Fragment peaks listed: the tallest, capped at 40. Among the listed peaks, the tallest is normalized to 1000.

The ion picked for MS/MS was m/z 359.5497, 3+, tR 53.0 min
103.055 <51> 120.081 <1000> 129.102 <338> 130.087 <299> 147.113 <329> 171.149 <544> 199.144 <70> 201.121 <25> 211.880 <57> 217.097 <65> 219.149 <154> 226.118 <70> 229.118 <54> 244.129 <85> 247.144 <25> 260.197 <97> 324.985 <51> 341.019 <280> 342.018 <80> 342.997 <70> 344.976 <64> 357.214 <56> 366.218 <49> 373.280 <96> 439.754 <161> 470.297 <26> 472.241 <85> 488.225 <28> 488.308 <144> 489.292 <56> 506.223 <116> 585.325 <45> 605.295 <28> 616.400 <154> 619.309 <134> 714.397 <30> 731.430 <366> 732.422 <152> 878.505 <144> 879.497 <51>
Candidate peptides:
- VVFDKDLLK [high]
PTMs: none
Theoretical neutral mass: 1075.6277 Da
Precursor error: -0.4 ppm
Matched intensity: 79%
Protein: Oligonucleotide binding regulator (CD630_18930, Q187K6)
Precursor neutral mass: 1075.627 Da
Residues whose order the peaks leave open: none
Assignments: {"immonium F": 120.081, "a2": 171.149, "y6": 731.430, "y1-H2O": 129.102, "y1": 147.113, "y1-NH3": 130.087, "y7++": 439.754, "internal VF-CO": 219.149, "y5": 616.400, "y7": 878.505, "y4": 488.308, "internal FDKD": 506.223, "y2": 260.197, "y3": 373.280, "internal DK": 244.129, "internal DKDL": 472.241, "b2": 199.144, "y8++": 489.292, "y6-H2O++": 357.214, "internal DL": 229.118, "y6++": 366.218, "y6-NH3": 714.397, "y4-H2O": 470.297, "internal DL-CO": 201.121, "internal VF": 247.144}

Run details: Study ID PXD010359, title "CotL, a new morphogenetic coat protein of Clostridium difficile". Sample species: Clostridioides difficile 630. The digestion used trypsin. These are HCD spectra acquired on Q Exactive HF.